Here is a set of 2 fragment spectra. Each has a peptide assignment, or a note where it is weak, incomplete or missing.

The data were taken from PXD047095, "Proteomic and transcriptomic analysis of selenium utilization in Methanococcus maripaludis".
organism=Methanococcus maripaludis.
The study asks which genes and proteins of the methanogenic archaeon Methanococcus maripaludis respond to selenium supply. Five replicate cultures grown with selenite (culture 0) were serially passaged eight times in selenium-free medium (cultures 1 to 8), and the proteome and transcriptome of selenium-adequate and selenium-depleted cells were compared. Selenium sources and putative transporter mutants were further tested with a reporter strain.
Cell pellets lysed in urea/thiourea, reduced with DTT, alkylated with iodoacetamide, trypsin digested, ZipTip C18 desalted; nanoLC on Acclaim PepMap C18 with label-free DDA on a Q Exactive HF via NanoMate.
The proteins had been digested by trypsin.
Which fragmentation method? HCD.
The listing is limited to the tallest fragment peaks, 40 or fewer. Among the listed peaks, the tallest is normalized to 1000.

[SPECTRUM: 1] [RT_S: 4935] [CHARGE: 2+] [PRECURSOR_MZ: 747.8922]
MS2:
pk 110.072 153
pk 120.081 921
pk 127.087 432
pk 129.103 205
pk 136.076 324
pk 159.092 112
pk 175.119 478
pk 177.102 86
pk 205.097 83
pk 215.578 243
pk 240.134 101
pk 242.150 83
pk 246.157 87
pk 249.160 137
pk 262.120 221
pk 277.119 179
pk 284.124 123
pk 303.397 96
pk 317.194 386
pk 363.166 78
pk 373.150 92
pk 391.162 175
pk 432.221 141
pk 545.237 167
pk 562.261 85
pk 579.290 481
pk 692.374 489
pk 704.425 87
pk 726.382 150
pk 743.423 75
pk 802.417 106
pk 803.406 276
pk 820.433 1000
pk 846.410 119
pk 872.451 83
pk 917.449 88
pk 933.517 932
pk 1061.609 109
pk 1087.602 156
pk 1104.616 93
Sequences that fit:
- GGFEK(carb)IQIFDAAR - weak
- GGFEK(carb)LQIFDAAR - weak
Labelled peaks (first sequence): 120.08 = F immonium; 175.12 = y1; 177.10 = internal-GF-CO; 205.10 = internal-GF; 242.15 = internal-IQ; 246.16 = y2; 262.12 = b3; 277.12 = internal-FE; 317.19 = y3; 363.17 = a4; 373.15 = b4-H2O; 391.16 = b4; 432.22 = y4; 545.24 = b5-NH3; 562.26 = b5; 579.29 = y5; 692.37 = y6; 802.42 = y7-H2O; 803.41 = b7; 820.43 = y7; 933.52 = y8; 1087.60 = y9-NH3; 1104.62 = y9

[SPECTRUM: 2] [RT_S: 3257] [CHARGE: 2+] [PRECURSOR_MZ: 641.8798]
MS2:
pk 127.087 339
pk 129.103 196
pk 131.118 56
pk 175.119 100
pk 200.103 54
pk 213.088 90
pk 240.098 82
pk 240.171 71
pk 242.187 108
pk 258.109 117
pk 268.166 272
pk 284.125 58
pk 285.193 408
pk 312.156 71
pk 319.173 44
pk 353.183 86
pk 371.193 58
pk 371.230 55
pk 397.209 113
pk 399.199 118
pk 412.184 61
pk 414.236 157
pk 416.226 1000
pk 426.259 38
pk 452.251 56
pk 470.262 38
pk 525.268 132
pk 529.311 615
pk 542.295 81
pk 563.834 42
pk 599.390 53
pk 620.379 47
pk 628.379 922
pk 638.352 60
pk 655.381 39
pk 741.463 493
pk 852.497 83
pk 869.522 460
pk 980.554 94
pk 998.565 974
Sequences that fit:
- LK(carb)EQIVLPSGR - moderate
- (carb)-LKEQIVLPSGR - very weak
Organism: Methanococcus maripaludis
Labelled peaks (first sequence): 175.12 = y1; 240.10 = internal-EQ-H2O; 258.11 = internal-EQ; 268.17 = b2-NH3; 285.19 = b2; 319.17 = y3; 353.18 = internal-EQI-H2O; 371.19 = internal-EQI; 397.21 = b3-NH3; 399.20 = y4-NH3; 414.24 = b3; 416.23 = y4; 426.26 = y8-H2O 2+; 470.26 = internal-EQIV; 525.27 = b4-NH3; 529.31 = y5; 542.30 = b4; 628.38 = y6; 638.35 = b5-NH3; 655.38 = b5; 741.46 = y7; 852.50 = y8-NH3; 869.52 = y8; 980.55 = y9-H2O; 998.57 = y9